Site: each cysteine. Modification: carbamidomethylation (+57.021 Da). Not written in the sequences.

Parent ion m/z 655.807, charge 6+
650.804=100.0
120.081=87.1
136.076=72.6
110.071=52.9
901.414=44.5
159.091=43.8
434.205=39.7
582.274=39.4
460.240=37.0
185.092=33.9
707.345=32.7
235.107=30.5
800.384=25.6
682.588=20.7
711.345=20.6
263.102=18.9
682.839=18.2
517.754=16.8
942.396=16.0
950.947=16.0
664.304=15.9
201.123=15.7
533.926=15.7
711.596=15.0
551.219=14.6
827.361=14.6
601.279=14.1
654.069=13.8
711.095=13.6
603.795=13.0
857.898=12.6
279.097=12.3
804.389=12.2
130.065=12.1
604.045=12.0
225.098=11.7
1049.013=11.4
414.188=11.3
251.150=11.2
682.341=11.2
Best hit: DPNSHLYDFDLTTHIM[Oxidation]LVSDWLHEDAAERYPGR
Assignment confidence: highly likely
Modified residues: oxidation on M16
Cleavages seen: 14 of 32
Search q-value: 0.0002
Measured neutral mass: 3928.798 Da
Matched peaks: {"y11^2": 650.804, "imm F": 120.081, "imm Y": 136.076, "imm H": 110.071, "y15^2": 901.414, "imm W": 159.091, "y11^3": 434.205, "y10^2": 582.274, "y8^2": 460.240, "a2": 185.092, "y12^2": 707.345, "internal DF-CO": 235.107, "y13^2": 800.384, "internal DF": 263.102, "y9^2": 517.754, "b8": 942.396, "y16^2": 950.947, "b6": 664.304, "y13^3": 533.926, "b5": 551.219, "b7": 827.361, "y15^3": 601.279, "y14^2": 857.898, "internal YD": 279.097, "y20^3": 804.389, "internal SH": 225.098, "b7^2": 414.188, "internal HL": 251.150}

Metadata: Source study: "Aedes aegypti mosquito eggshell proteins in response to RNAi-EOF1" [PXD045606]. Biological source: Aedes aegypti aegypti. Experimental condition: material: eggshell from mature ovarian follicles; extract: 6 M guanidine hydrochloride extraction, gel band; time: 4 days after blood meal. For digestion, trypsin was used. The instrument was Q Exactive Plus.